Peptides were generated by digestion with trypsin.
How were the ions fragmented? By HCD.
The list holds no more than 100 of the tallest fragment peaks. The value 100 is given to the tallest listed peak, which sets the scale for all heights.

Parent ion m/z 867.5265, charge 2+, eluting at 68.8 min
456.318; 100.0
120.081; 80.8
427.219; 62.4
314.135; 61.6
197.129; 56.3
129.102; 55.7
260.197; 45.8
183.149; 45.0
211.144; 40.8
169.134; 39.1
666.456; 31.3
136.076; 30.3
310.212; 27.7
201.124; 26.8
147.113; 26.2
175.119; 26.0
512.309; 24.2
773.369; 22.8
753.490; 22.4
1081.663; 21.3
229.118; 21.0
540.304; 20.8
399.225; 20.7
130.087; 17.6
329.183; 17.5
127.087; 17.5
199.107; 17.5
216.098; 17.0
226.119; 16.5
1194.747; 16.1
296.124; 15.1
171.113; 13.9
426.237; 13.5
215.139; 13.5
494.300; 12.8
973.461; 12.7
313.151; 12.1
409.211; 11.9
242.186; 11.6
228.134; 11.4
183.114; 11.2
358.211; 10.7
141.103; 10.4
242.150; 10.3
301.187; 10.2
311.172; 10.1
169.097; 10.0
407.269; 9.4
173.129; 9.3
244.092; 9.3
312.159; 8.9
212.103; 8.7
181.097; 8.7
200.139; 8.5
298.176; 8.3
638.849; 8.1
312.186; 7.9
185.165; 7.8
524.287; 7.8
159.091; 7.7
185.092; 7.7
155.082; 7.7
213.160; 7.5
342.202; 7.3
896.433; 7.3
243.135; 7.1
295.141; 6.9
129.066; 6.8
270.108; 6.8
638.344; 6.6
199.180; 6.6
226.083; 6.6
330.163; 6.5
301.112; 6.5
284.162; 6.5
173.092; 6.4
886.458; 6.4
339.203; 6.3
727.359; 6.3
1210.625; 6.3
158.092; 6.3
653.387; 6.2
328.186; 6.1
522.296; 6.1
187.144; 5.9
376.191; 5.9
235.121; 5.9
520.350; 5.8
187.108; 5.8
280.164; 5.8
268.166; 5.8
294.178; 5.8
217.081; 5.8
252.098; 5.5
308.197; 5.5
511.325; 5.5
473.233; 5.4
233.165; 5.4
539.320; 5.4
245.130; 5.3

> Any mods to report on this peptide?
Yes, this peptide carries deamidation on N4.

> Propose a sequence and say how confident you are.
1. LPTN(+0.98)ILSQISPLPVLK, probability 99%

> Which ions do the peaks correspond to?
y4 at 456.318, b4 at 427.219, PTN(+0.98) internal at 314.135, y1-H2O at 129.102, y2 at 260.197, a2 at 183.149, b2 at 211.144, y6 at 666.456, LPV internal at 310.212, y1 at 147.113, a5 at 512.309, y7 at 753.490, y10 at 1081.663, b5 at 540.304, a4 at 399.225, y1-NH3 at 130.087, LSQ internal at 329.183, y11 at 1194.747, PTN(+0.98)-H2O internal at 296.124, QISP internal at 426.237, b4-H2O at 409.211, y2-H2O at 242.186, LSQ-H2O internal at 311.172, ISP internal at 298.176, N(+0.98)IL internal at 342.202, b6 at 653.387, b5-H2O at 522.296, PLPVL internal at 520.350, ISP-H2O internal at 280.164, b3-H2O at 294.178, PLP internal at 308.197